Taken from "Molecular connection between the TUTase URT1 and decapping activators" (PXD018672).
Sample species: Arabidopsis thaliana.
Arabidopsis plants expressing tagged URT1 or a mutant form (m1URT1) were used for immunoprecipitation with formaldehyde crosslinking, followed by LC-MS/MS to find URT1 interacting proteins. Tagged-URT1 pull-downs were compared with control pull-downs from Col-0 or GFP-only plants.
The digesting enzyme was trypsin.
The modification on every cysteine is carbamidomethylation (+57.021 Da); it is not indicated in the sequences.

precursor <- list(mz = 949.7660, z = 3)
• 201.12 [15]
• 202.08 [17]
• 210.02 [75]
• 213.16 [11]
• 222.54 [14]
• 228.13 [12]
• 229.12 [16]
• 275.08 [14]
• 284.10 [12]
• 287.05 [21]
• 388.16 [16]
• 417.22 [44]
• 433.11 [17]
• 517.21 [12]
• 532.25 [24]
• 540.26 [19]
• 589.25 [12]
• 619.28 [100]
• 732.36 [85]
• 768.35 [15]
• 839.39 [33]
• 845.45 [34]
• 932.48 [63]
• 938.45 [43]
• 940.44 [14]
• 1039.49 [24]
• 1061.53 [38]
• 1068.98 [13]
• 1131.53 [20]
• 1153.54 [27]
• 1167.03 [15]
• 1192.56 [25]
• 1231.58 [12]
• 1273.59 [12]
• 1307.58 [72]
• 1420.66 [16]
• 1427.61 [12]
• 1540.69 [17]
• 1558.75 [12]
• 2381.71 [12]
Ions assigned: y3+ +QNR at 417.22, y4+ +D at 532.25, y5+ +S at 619.28, y6+ +I at 732.36, y7+ +L at 845.45, y8+ +S at 932.48, y9+ +E at 1061.53, y10+ +M at 1192.56, y11+ +D at 1307.58, y12+ +I at 1420.66, y22++ at 1273.59, b5+ at 540.26, b7+ +PM at 768.35, b8+ +A at 839.39, b9+ +V at 938.45, b10+ +T at 1039.49, b11+ +N at 1153.54, b13+ +CN at 1427.61, b14+ +I at 1540.69, internal-VT at 201.12, internal-NI at 228.13, internal-ID at 229.12, internal-NC at 275.08
Proposed peptide: VAMTHPMAVTNCNIDMESLISDQNR
Probability: 99%
Modifications: only the fixed ones
Calculated mass: 2846.2820 Da
Explained intensity: 71%
Bond coverage: 17 of 24
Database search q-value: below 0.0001
Observed mass: 2846.276 Da